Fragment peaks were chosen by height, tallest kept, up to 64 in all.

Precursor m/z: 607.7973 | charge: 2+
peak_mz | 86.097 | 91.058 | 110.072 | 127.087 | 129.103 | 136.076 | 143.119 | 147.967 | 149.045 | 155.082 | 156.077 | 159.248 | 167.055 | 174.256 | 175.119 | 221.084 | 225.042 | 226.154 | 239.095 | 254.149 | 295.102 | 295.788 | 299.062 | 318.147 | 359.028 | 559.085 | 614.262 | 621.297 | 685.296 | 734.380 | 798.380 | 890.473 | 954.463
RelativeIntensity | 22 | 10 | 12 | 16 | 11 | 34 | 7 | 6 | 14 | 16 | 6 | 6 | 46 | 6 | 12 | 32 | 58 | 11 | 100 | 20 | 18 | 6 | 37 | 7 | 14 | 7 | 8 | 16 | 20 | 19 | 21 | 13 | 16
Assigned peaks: y1 (175.119), y4 (614.262), y5 (685.296), y6 (798.380), y8 (954.463), b3 (318.147), y5-CH4SO (621.297), y6-CH4SO (734.380), y8-CH4SO (890.473), int(PGV) (254.149), imm L/I (86.097), imm Y (136.076)
Leading candidate: YPGVLAYM(+15.99)ER [99%]
Molecular formula: C55H83N13O16S
Monoisotopic mass: 1213.5801 Da
Error: -0.1 ppm
Intensity explained: 32%
Backbone bonds with an ion: 6 of 9
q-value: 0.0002
From protein: DNA polymerase I (polA, Q9HT80)
Location: 780-789
Species: Pseudomonas aeruginosa
Measured neutral mass: 1213.580 Da

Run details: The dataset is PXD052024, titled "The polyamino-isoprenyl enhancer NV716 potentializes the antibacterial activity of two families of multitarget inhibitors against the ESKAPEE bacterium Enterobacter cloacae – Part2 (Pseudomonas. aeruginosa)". Organism of origin: Pseudomonas aeruginosa BWHPSA046. The sample: strain: PAO1; material: total cell lysate; extract: streptavidin enrichment of desthiobiotin-clicked proteins. Cleavage enzyme: trypsin. Instrument: Q Exactive Plus. Fragment m/z values are singly charged equivalents where a charge could be assigned, and as recorded otherwise.